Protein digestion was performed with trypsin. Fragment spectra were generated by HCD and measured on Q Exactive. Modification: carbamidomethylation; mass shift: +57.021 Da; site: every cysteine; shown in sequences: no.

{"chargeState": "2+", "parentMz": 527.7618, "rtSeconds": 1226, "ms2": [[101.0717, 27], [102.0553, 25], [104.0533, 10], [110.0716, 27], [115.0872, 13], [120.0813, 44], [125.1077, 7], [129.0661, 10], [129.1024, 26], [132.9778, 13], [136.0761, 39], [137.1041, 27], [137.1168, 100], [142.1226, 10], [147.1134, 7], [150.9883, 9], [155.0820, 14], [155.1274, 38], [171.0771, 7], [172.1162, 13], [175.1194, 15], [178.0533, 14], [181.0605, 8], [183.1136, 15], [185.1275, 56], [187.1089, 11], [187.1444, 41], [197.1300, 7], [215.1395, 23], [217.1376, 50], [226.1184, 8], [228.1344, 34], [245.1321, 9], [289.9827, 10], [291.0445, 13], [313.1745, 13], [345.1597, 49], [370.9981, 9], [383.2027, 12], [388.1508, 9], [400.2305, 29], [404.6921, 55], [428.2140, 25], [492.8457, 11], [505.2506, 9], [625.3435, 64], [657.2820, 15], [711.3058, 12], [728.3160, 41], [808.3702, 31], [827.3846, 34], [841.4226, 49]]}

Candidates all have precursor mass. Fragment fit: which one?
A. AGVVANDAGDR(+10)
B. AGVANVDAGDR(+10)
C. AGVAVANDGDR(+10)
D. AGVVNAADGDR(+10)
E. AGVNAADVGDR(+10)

A, namely AGVVANDAGDR(+10). Tally of matched b and y ions: 7 for A, 5 for B, 5 for C, 5 for D and 4 for E.

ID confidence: 99%
Marked peaks:
| m/z | ion |
|---|---|
| 185.1275 | y1 |
| 728.3160 | y7 |
| 228.1344 | b3 |
| 827.3846 | y8 |
| 101.0717 | a2 |
| 428.2140 | y4 |
| 657.2820 | y6 |
| 129.0661 | b2 |